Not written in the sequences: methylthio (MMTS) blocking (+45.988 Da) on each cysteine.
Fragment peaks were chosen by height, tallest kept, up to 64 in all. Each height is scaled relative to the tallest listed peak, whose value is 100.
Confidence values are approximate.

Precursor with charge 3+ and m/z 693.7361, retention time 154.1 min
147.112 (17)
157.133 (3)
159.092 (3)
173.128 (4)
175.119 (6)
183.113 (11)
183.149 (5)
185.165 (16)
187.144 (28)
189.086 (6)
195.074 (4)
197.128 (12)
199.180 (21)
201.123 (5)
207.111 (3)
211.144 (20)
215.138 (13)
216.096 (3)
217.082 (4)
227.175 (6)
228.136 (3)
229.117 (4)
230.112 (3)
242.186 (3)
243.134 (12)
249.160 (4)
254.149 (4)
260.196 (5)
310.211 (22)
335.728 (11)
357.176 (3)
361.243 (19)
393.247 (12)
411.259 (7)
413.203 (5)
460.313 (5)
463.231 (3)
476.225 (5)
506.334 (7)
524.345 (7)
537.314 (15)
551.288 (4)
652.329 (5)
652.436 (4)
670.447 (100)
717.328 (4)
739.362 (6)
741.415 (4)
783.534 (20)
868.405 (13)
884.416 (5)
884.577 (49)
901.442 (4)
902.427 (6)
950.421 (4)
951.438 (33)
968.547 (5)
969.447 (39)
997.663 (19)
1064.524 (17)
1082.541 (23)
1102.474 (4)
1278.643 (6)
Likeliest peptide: KSTAYTSETILTIPLVTLK
Match confidence: very strong
Other contenders: nothing close
Molecular formula: C95H163N21O30
Calculated mass: 2078.1875 Da
Error: -0.5 ppm
Explained intensity: 80%
Backbone bonds with an ion: 14 of 18
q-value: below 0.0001
From protein: Morphogenesis-related protein MSB1 (MSB1, P21339)
Organism: Saccharomyces cerevisiae
Precursor neutral mass: 2078.186 Da
Fragment assignments:
147.112 (17) "y1"
157.133 (3) "?"
159.092 (3) "b3^2+"
173.128 (4) "internal-VT-CO"
175.119 (6) "?"
183.113 (11) "internal-VT-H2O"
183.149 (5) "internal-IP-CO"
185.165 (16) "?"
187.144 (28) "internal-TI-CO"
189.086 (6) "internal-ST"
195.074 (4) "?"
197.128 (12) "internal-TI-H2O"
199.180 (21) "internal-IL-CO"
201.123 (5) "internal-VT"
207.111 (3) "?"
211.144 (20) "internal-IP"
215.138 (13) "internal-TI"
216.096 (3) "?"
217.082 (4) "internal-SE"
227.175 (6) "internal-IL"
228.136 (3) "?"
229.117 (4) "?"
230.112 (3) "?"
242.186 (3) "y2-H2O"
243.134 (12) "?"
249.160 (4) "?"
254.149 (4) "?"
260.196 (5) "y2"
310.211 (22) "internal-PLV"
335.728 (11) "y6^2+"
357.176 (3) "?"
361.243 (19) "y3"
393.247 (12) "?"
411.259 (7) "internal-PLVT"
413.203 (5) "?"
460.313 (5) "y4"
463.231 (3) "?"
476.225 (5) "b9-H2O^2+"
506.334 (7) "?"
524.345 (7) "internal-PLVTL"
537.314 (15) "?"
551.288 (4) "b5"
652.329 (5) "b6"
652.436 (4) "y6-H2O"
670.447 (100) "y6"
717.328 (4) "?"
739.362 (6) "b7"
741.415 (4) "?"
783.534 (20) "y7"
868.405 (13) "b8"
884.416 (5) "?"
884.577 (49) "y8"
901.442 (4) "?"
902.427 (6) "?"
950.421 (4) "?"
951.438 (33) "b9-H2O"
968.547 (5) "?"
969.447 (39) "b9"
997.663 (19) "y9"
1064.524 (17) "b10-H2O"
1082.541 (23) "b10"
1102.474 (4) "?"
1278.643 (6) "b12-H2O"

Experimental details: The biological material was derived from Saccharomyces cerevisiae. Experimental condition: material: whole cell lysate, affinity pulldown eluate; medium: YPD; time: mid-exponential phase. The digesting enzyme was trypsin. Data acquired on Q Exactive.